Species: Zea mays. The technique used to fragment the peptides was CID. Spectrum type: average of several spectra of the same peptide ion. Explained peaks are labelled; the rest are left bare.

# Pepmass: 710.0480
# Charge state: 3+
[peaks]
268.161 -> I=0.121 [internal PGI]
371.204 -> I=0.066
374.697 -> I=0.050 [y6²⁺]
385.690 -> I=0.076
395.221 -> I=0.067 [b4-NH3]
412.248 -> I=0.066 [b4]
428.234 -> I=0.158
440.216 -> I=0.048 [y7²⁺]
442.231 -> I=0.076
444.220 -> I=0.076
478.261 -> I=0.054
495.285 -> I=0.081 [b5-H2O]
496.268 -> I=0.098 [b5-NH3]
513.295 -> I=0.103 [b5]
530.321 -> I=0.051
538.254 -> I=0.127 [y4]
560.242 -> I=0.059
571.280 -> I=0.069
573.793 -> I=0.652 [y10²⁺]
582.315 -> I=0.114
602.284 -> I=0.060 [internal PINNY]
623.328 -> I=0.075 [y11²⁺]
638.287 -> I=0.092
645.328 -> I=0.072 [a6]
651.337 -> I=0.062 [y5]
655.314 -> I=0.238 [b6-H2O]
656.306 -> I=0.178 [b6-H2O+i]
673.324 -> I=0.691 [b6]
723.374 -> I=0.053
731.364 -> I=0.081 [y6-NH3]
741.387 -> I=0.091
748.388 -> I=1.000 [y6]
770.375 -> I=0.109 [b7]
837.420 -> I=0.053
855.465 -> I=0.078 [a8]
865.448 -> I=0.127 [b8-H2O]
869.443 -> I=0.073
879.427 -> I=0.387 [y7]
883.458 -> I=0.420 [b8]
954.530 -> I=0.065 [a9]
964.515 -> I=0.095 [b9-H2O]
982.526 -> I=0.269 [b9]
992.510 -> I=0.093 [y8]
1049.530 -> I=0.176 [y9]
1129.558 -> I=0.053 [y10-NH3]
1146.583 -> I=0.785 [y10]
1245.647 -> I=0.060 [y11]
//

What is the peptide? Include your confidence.
QIGITC(cam)PIVPGIMPINNYK (prob. 99%)

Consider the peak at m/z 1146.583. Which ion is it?
m/z 1146.583 is labelled y10, which refers to the last 10 residues (PGIMPINNYK), charge 1+.